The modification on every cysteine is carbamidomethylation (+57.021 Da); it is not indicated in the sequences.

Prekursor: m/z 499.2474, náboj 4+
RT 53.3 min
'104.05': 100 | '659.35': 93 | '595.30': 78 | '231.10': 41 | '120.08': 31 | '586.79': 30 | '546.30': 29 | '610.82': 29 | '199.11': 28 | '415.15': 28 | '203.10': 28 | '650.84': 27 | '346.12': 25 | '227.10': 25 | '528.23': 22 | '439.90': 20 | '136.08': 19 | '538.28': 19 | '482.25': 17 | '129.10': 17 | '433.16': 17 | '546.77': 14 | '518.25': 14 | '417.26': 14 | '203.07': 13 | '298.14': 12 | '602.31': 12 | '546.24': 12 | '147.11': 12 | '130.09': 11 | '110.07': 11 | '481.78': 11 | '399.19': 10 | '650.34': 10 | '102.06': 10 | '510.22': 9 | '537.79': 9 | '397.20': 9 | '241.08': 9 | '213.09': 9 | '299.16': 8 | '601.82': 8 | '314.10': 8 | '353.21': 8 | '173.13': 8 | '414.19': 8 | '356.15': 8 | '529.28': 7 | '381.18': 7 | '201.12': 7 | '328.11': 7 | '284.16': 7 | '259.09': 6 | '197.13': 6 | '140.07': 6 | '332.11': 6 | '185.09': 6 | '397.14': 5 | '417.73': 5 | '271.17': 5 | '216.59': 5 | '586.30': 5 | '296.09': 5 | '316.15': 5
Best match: TEDSLMPEEEFLRRNK (0.99)
Mods: none; Molecular formula: C84H136N24O30S; Calculated monoisotopic mass: 1992.9575 Da; Precursor error: +1.5 ppm; Bonds covered: 10 of 15; Source protein: Splicing factor 3A subunit 1 (Sf3a1, Q8K4Z5); Position in protein: 685-700; Taxon: Mus musculus
Marked peaks:
| m/z | ion |
|---|---|
| 104.05 | imm(M) |
| 659.35 | y_10²⁺ |
| 231.10 | b_2 |
| 120.08 | imm(F) |
| 546.30 | y_8²⁺ |
| 610.82 | y_9²⁺ |
| 199.11 | internal PE-CO |
| 415.15 | b_4-H2O |
| 203.10 | a_2 |
| 650.84 | y_10-NH3²⁺ |
| 346.12 | b_3 |
| 227.10 | internal PE |
| 528.23 | b_5-H2O |
| 439.90 | y_10³⁺ |
| 129.10 | y_1-H2O |
| 433.16 | b_4 |
| 518.25 | a_5 |
| 417.26 | y_3 |
| 203.07 | internal DS |
| 298.14 | internal DSL-H2O |
| 602.31 | y_9-NH3²⁺ |
| 546.24 | b_5 |
| 147.11 | y_1 |
| 130.09 | y_1-NH3 |
| 481.78 | y_7²⁺ |
| 650.34 | y_10-H2O²⁺ |
| 102.06 | imm(E) |
| 537.79 | y_8-NH3²⁺ |
| 241.08 | internal EE-H2O |
| 213.09 | b_2-H2O |
| 601.82 | y_9-H2O²⁺ |
| 314.10 | internal EDS-H2O |
| 173.13 | internal SL-CO |
| 356.15 | internal PEE |
| 201.12 | internal SL |
| 328.11 | b_3-H2O |
| 259.09 | internal EE |
| 332.11 | internal EDS |
| 316.15 | internal DSL |

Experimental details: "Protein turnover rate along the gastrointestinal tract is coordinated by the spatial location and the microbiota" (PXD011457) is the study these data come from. The sample is from Mus musculus. Conditions of this sample: fraction: SAX fraction pH 3. Proteins were cut into peptides with trypsin. Note that fragmentation was by HCD.